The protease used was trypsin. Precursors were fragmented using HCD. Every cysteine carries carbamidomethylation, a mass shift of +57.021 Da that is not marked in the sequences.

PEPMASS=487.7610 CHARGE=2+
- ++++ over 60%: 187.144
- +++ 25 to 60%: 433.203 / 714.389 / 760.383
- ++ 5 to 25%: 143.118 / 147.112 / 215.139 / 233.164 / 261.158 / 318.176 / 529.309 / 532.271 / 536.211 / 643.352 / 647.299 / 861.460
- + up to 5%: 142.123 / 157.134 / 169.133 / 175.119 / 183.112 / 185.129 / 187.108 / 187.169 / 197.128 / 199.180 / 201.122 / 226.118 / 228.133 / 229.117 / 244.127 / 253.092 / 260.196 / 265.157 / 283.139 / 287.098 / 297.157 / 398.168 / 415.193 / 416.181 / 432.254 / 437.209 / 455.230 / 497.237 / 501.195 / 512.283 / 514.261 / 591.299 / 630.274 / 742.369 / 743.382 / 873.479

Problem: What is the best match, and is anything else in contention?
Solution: TLLDVN(deam)GNK
Estimated probability: 0.98

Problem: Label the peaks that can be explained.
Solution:
  147.11 y1
  187.14 a2
  197.13 b2-H2O
  201.12 internal LD-CO
  215.14 b2
  229.12 internal LD
  244.13 y2-NH3
  261.16 y2
  287.10 internal N(deam)GN
  318.18 y3
  415.19 y4-H2O
  416.18 y4-NH3
  433.20 y4
  532.27 y5
  630.27 y6-NH3
  647.30 y6
  742.37 y7-H2O
  760.38 y7

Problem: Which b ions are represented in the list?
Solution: b2.